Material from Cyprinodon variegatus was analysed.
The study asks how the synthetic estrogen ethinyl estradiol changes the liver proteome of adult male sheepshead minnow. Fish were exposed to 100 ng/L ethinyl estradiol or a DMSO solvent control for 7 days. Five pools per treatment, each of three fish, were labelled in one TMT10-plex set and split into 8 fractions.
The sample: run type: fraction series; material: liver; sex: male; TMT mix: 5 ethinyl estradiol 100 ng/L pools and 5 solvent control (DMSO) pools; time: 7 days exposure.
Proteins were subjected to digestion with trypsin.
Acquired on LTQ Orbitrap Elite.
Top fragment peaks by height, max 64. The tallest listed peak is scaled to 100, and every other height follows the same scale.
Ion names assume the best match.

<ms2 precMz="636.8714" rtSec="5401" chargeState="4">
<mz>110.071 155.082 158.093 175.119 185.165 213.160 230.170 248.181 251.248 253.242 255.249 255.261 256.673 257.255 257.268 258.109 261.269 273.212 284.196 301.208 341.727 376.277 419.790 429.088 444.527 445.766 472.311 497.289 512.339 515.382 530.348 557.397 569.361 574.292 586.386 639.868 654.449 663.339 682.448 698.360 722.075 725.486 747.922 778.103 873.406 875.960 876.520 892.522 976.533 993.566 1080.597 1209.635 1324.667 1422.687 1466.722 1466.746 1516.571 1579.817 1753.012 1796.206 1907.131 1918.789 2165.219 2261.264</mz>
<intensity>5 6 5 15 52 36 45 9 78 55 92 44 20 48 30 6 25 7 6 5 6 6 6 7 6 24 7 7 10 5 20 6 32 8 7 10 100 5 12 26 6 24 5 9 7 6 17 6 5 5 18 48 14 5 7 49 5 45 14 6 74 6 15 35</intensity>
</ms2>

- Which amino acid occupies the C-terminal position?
  R (arginine).

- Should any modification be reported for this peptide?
  Yes, this peptide has a TMT 6/10/11-plex tag on K6 and a TMT 6/10/11-plex tag on K20.

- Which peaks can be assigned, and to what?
  175.119,y1
892.522,y6
993.566,y7
497.289,y7++
1080.597,y8
1209.635,y9
1324.667,y10
698.360,y11++
1466.746,y12
1579.817,y13
722.075,y17+++
2261.264,y18
778.103,y19+++
213.160,b2
284.196,b3
158.093,y1-NH3
586.386,y3-NH3
976.533,y7-NH3
185.165,a2
258.109,internal AAD
472.311,internal GK[TMT6plex]G
512.339,internal PGK[TMT6plex]
569.361,internal PGK[TMT6plex]G
682.448,internal PGK[TMT6plex]GI
230.170,tag ion

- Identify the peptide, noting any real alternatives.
  1. IVAPGK[TMT6plex]GILAADESTGTMAK[TMT6plex]R, 0.99

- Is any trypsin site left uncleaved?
  The enzyme failed to cut after K6 and K20, giving a count of 2.

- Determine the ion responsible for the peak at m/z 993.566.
  At m/z 993.566: y7, corresponding to the last 7 residues (TGTMAKR), charge 1+.

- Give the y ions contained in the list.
  y1, y6, y7, y8, y9, y10, y11, y12, y13, y17, y18 and y19.